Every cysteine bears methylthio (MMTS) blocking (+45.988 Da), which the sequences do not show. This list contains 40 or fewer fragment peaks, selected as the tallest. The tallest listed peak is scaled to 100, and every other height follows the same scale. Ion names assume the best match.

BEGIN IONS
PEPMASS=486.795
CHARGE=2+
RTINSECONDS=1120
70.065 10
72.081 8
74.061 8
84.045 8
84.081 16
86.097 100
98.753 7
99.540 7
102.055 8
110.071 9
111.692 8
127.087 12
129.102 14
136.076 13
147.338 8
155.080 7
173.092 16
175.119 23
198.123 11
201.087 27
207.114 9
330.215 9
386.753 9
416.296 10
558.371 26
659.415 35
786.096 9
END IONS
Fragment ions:
175.119 y1 +R
416.296 y3 +LK
558.371 y5 +AA
659.415 y6 +T
330.215 y6^2+
386.753 y7^2+ +I
201.087 b2 +EA
102.055 a1
173.092 a2
74.061 immonium T
84.045 immonium E-H2O
84.081 immonium K-NH3
86.097 immonium L/I
Assignment: EAITAALKR
Conf.: 99%
PTMs: none; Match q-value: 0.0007; From protein: L-glutamate gamma-semialdehyde dehydrogenase (LOC103514504, A0A3Q0J968); Residues: 33-41; Neutral mass: 971.575 Da

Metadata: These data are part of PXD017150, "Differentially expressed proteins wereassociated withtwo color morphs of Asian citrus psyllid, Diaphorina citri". The sample under study is from Diaphorina citri. Digestion: trypsin. Mass spectrometer used: Q Exactive.